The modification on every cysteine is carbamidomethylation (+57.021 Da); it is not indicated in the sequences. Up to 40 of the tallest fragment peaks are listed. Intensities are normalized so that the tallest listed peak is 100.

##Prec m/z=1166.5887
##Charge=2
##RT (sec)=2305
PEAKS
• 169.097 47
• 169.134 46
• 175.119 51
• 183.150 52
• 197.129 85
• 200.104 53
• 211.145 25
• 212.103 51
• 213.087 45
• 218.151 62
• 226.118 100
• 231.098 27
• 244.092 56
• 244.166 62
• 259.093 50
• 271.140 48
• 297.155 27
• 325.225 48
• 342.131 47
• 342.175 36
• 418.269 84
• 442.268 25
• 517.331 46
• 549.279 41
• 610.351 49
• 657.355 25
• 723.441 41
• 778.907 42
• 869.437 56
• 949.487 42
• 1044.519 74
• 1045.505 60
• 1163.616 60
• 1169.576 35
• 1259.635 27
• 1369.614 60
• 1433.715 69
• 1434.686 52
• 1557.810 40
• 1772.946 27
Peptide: ETEEAPVKDAVLSTETDVSLAK, probability 90%
PTMs: none
Precursor error: -2.8 ppm
Protein match: Microtubule-associated protein (MAP4, A0ABI8AQJ9)
Protein positions: 314-335
Ions assigned:
mz,ion
213.09,b2-H2O
218.15,y2
231.10,b2
325.23,internal PVK
342.13,b3-H2O
418.27,y4
517.33,y5
1163.62,y11
1169.58,b11
1772.95,y17

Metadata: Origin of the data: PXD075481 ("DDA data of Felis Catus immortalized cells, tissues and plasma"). The sample material stems from Felis catus. The sample: material: brain tissue; health: healthy. Digestion of the proteins employed trypsin. Mass spectrometer: Q Exactive HF. Fragmentation method: HCD.